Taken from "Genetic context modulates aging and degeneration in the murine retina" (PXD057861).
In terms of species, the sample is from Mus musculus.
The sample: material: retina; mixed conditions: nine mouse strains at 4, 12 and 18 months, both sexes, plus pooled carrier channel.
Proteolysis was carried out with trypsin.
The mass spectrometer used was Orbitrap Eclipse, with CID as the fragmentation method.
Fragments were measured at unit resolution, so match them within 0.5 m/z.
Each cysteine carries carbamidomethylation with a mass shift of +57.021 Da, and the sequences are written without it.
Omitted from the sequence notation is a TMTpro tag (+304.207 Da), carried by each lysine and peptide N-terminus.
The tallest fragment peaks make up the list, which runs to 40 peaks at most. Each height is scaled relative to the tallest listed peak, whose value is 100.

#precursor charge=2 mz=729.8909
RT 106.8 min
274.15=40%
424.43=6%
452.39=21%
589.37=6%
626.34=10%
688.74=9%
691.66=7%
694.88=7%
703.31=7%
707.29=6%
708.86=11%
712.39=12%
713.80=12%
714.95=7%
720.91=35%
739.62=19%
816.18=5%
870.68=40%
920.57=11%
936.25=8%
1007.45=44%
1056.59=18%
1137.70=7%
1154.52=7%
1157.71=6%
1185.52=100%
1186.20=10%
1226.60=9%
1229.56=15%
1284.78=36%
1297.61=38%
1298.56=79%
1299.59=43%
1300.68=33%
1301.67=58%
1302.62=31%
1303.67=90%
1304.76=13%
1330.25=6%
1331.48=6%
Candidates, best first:
1) FSSLMWEVR (confidence 99%)
Elemental formula: C61[13C]7H104N14[15N]2O17S | Theoretical neutral mass: 1457.7662 Da | Error: +0.7 ppm | Backbone bonds with an ion: 8 of 8 | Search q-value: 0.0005 | Protein's organism: Mus musculus | Residues whose order the peaks leave open: none
Fragment annotation: [(1185.52, "b7"), (1007.45, "y8"), (274.15, "y2"), (870.68, "b5"), (1284.78, "b8"), (720.91, "precursor-18^2"), (452.39, "b1"), (739.62, "b4"), (1056.59, "b6"), (920.57, "y7"), (626.34, "b3"), (703.31, "y5-17"), (424.43, "a1"), (1157.71, "a7"), (589.37, "y4")]